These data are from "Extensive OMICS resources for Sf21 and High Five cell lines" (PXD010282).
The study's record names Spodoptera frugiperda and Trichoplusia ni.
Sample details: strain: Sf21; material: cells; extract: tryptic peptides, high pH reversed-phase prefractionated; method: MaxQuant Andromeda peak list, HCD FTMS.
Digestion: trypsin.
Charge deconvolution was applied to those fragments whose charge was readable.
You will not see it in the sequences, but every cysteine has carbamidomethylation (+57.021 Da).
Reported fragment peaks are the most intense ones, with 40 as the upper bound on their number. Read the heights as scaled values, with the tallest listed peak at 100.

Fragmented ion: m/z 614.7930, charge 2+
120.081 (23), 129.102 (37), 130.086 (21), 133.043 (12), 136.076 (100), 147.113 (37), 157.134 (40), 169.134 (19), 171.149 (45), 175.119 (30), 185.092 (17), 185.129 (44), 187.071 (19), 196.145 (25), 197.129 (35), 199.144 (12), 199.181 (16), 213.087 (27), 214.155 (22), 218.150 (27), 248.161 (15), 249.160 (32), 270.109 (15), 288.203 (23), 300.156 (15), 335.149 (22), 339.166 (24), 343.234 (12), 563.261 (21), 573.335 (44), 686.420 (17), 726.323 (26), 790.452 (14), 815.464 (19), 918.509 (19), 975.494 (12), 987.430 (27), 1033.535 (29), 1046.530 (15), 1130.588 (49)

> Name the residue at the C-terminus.
Arginine, written R.

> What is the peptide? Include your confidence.
QLNFYVECR
Confidence in the match: 99%

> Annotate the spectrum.
175.119 y1; 335.149 y2; 563.261 y4; 726.323 y5; 987.430 y7; 339.166 b3-NH3; 214.155 a2; 120.081 imm(F); 133.043 imm(C(cam)); 136.076 imm(Y)